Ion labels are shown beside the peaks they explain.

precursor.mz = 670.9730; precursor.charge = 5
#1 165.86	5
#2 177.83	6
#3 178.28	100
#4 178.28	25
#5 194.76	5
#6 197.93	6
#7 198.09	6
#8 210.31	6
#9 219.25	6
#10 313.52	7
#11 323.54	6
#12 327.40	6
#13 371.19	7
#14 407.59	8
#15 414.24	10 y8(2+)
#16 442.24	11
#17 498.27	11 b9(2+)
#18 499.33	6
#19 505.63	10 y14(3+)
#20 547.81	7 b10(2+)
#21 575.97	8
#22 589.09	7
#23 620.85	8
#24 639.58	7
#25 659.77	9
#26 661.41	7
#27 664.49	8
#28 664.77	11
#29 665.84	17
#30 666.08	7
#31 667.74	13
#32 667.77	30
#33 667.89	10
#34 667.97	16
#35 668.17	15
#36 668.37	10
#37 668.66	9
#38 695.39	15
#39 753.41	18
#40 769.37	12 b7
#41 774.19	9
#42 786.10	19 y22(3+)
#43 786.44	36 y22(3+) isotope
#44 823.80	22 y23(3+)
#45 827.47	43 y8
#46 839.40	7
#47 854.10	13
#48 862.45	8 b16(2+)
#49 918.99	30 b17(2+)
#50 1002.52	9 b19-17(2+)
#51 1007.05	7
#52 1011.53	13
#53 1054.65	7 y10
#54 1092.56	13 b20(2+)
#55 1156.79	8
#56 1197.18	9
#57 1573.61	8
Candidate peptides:
#1 [-17.0265]-QLVNHGHILVDGSRVDIPSYLVKPGQTIGVR | 90%
Chemical formula: C150H244N44O43; Monoisotopic mass: 3349.8259 Da; Precursor mass error: +0.8 ppm; Explained intensity: 31%; Bonds covered: 9 of 30; Residues whose order the peaks leave open: Q1-H7, D11-D16, P18-Y20, V22-K23, P24-R31

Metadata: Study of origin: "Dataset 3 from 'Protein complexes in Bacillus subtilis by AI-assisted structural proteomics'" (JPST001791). Sample species: Bacillus subtilis subsp. subtilis str. 168. The protease used was trypsin. Tandem mass spectra were obtained on Orbitrap Fusion Lumos.